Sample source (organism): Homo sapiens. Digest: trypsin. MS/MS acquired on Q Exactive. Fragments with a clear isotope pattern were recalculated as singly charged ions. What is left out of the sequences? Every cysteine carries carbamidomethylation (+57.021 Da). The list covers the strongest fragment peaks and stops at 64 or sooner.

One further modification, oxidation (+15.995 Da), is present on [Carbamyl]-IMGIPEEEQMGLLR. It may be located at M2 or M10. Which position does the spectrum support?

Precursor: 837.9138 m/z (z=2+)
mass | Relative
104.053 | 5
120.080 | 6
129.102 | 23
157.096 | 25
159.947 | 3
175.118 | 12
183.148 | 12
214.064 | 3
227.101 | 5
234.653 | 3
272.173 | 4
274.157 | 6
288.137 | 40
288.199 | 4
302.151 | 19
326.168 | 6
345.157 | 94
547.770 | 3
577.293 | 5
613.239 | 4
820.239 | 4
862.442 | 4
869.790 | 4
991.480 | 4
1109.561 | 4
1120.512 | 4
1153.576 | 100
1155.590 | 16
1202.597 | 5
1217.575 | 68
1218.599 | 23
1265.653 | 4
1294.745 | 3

When tested against b2 at 288.137, b3 at 345.157 and y10 at 1217.575, the placement at M10 holds and the placement at M2 does not. Site assignment: M10 ([Carbamyl]-IMGIPEEEQM[Oxidation]GLLR).

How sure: probable
Ions assigned: 104.053 imm(M); 129.102 a1; 157.096 b1; 175.118 y1; 227.101 int(PE); 288.137 b2; 288.199 y2; 302.151 int(MGI); 345.157 b3; 613.239 int(PEEEQ); 862.442 y7; 991.480 y8; 1120.512 y9; 1153.576 y10-CH4SO; 1217.575 y10